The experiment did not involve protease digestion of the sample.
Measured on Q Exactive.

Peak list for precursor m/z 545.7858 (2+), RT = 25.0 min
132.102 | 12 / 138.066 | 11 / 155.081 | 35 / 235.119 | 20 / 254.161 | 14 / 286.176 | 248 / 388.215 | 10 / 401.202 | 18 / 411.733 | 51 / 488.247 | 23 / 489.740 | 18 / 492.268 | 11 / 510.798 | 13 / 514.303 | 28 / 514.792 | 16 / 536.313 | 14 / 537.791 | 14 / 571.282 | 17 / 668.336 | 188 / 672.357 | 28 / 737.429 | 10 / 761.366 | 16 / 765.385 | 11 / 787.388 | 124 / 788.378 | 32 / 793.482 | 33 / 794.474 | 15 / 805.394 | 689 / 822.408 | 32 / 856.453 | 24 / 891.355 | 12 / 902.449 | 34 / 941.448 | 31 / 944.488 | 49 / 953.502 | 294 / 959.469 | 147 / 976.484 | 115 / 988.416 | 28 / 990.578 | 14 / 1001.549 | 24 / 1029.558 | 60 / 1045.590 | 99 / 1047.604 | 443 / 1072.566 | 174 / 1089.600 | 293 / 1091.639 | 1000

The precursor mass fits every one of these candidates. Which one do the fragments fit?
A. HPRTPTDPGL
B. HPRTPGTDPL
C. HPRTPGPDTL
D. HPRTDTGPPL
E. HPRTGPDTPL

A, that is, HPRTPTDPGL. Matching the b and y ions to the spectrum gives 10 for A, 6 for B, 6 for C, 6 for D and 7 for E.

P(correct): 99%
Fragment annotation: 132.102 y1, 235.119 b2, 286.176 y3, 401.202 y4, 492.268 b4, 668.336 int PRTPTD, 672.357 b6-H2O, 787.388 b7-H2O, 805.394 b7, 856.453 y8, 902.449 b8, 953.502 y9, 959.469 b9